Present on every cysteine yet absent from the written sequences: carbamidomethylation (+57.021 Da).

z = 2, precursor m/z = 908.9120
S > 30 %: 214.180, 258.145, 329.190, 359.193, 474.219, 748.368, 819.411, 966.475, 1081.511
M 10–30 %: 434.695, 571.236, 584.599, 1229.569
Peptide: K(+72.02)GTDDFDFAGSFQGPR
Confidence: strong
Monoisotopic mass: 1815.8064 Da | Precursor error: +1.7 ppm | Backbone bonds with an ion: 8 of 15
Labelled peaks: {"329.190": "y(3)", "748.368": "y(7)", "819.411": "y(8)", "966.475": "y(9)", "1081.511": "y(10)", "258.145": "b(2)", "359.193": "b(3)", "474.219": "b(4)", "571.236": "b(5)-H2O"}

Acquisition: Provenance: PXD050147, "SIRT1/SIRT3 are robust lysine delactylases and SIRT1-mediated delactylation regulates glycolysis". The sample originates from Homo sapiens. Experimental condition: strain: HepG2; material: cells; health: hepatoblastoma; genotype: SIRT1 knockout; extract: lysine lactylation peptide enrichment (pan anti-Kla). The protease here was trypsin. For these measurements the instrument was Q Exactive HF and fragmentation was done by HCD.